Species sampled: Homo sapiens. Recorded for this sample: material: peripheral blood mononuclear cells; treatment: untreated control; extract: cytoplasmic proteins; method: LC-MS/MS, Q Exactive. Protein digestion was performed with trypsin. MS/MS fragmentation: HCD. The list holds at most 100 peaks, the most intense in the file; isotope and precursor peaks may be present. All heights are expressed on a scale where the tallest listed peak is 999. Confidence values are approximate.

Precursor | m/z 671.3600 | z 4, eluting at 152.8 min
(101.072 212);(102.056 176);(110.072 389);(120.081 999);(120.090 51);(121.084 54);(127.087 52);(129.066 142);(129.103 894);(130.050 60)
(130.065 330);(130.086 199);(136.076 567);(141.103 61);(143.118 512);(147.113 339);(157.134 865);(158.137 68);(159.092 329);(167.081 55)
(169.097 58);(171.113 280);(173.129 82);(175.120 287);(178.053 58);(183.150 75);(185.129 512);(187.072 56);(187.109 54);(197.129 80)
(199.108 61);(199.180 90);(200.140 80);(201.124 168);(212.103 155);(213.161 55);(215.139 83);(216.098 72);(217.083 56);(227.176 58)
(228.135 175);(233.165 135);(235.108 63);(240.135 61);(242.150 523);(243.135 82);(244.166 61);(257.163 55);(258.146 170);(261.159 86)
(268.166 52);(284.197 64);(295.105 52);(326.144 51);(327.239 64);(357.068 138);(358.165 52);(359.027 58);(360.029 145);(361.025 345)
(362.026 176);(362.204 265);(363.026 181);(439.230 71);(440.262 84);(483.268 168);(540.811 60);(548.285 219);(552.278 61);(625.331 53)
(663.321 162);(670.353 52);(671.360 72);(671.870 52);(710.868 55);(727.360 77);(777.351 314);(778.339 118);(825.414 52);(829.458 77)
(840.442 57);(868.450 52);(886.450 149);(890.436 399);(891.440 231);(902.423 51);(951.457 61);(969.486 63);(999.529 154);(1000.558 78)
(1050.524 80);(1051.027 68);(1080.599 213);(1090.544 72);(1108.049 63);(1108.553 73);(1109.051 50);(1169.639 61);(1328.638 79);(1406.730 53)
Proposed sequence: LAGIINFQRPKDPNNLLNDWSQK isolated at M+1 35%; else LAGIIN(+0.98)FQRPKDPNNLLNDWSQK 30%; else LAGIINFQRPKDPN(+0.98)NLLNDWSQK 10%; else LAGIINFQRPKDPNN(+0.98)LLNDWSQK 10%; else another sequence or form 15%
Species: Homo sapiens
Measured neutral mass: 2681.411 Da (M+1 peak)
Fragment assignments, taking the likeliest candidate: Q immonium 101.07; F immonium 120.08; F immonium+i 121.08; y1-H2O 129.10; y1-NH3 130.09; y1 147.11; a2 157.13; a2+i 158.14; W immonium 159.09; b2 185.13; b3 242.15; y2-H2O 257.16; y2-NH3 258.15; internal-GII 284.20; internal-PNN 326.14; y3 362.20; internal-PNNL 439.23; y4 548.29; internal-PKDPN 552.28; y6 777.35; y7 890.44; y7+i 891.44; y17^2 1050.52; y17^2+i 1051.03